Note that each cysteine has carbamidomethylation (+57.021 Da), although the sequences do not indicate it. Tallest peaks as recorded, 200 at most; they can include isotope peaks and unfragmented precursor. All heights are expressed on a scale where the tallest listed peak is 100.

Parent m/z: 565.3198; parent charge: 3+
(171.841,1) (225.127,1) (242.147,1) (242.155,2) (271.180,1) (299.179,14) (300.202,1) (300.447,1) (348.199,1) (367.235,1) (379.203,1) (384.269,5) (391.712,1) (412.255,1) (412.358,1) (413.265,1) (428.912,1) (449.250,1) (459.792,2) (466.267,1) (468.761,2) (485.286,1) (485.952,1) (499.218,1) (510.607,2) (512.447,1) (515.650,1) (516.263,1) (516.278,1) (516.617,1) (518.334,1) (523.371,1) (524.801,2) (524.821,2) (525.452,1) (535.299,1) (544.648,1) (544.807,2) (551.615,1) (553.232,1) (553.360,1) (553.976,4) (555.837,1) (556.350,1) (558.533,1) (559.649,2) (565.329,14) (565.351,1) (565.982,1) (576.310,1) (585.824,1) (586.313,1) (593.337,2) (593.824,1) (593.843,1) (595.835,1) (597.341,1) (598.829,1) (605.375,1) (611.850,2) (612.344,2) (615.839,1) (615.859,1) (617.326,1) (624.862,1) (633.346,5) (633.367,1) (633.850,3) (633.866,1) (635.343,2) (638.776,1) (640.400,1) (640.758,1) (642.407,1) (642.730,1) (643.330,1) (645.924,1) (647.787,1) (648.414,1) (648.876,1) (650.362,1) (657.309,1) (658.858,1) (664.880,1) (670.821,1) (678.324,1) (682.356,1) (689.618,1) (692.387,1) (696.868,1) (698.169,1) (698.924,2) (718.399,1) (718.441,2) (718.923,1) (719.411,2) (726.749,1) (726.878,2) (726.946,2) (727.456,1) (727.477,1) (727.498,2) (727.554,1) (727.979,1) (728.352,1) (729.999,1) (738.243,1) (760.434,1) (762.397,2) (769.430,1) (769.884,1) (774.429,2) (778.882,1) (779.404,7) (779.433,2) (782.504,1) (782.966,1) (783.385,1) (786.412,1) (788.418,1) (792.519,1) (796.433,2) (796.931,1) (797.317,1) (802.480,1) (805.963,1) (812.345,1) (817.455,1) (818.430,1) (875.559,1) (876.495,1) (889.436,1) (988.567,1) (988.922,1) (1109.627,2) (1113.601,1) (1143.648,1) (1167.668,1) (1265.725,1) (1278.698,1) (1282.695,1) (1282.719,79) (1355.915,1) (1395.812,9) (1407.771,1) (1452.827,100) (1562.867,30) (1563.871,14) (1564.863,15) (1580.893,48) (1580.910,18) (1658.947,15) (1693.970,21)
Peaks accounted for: {"225.127": "b2-NH3", "242.147": "b2", "271.180": "a3", "299.179": "b3", "384.269": "a4", "412.255": "b4", "449.250": "y3-NH3", "524.801": "y8 2+", "559.649": "parent-NH3 3+", "565.329": "parent 3+", "593.337": "y9 2+", "593.843": "y9 2+ 13C", "633.346": "y10-NH3 2+", "633.850": "y10-NH3 2+ 13C", "682.356": "y5", "718.399": "y12-NH3 2+", "760.434": "b13 2+", "762.397": "y6-NH3", "779.404": "y6", "1167.668": "y9-H2O", "1282.719": "y10", "1395.812": "y11", "1452.827": "y12", "1562.867": "y13-H2O", "1563.871": "y13-H2O 13C", "1564.863": "y13-H2O 13C2", "1580.893": "y13", "1693.970": "parent"}
Leading candidate: IQGIPHLRPSEYKR
Estimated confidence: confident, 99%
Precursor error: -2.8 ppm | Share of listed intensity explained: 72% | Bond coverage: 9 of 13 | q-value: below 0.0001 | Order not shown by the fragments: L7-R8, S10-K13

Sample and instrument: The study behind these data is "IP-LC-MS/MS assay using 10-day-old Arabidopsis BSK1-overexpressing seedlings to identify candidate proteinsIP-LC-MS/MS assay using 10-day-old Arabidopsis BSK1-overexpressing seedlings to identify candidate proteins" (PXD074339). The sample was sourced from Arabidopsis thaliana. Sample details: material: seedlings; time: 10 days; extract: anti-GFP immunoprecipitation. Protein digestion was performed with trypsin. Fragment spectra were generated by CID and measured on timsTOF Pro.